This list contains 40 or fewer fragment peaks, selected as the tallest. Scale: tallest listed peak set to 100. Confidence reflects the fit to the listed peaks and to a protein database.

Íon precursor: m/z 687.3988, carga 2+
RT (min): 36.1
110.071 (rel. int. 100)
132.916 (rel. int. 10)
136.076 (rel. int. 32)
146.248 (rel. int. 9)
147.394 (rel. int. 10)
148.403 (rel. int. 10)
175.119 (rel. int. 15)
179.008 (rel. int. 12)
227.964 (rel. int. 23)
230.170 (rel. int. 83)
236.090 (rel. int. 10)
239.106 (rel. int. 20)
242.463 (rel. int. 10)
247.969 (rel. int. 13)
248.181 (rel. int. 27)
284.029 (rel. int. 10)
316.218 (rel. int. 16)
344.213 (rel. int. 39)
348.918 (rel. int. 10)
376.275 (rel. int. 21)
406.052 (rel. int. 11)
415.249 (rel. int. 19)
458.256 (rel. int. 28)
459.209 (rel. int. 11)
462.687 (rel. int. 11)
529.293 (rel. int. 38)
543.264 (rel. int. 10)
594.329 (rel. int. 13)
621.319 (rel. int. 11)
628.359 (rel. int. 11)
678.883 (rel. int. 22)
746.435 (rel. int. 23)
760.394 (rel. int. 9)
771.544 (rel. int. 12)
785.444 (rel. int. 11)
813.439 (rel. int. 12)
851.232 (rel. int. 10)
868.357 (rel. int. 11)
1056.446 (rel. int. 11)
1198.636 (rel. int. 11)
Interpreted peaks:
cleaved tag 230.17
a1 316.22
b1 344.21
y1 376.28
b2 415.25
b3 529.29
b4 628.36
parent-NH3++ 678.88
y5 746.44
a6 785.44
b6 813.44
Peptide matches:
1. [+229.1629]-NANVNANAK[+229.1629] | very high, 99%
Modifications: a TMT 6/10/11-plex tag on the N-terminus and a TMT 6/10/11-plex tag on K9
Molecular formula: C52[13C]8H102N16[15N]2O18
Calculated monoisotopic mass: 1372.7829 Da
Cleavages seen: 6 of 8
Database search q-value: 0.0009
Stretches of unproven order: N5-A6, N7-A8

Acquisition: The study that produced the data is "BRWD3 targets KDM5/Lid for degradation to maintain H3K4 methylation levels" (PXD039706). The origin of the sample is Drosophila melanogaster. The sample: material: embryos; time: 18-24 h after egg laying; extract: anti-HA immunoprecipitation; mixed conditions: BRWD3-HA IP and Oregon-R control IP, 3 replicates each. Protein digestion was performed with trypsin. Peptides were fragmented with HCD and the spectra were recorded on Orbitrap Fusion.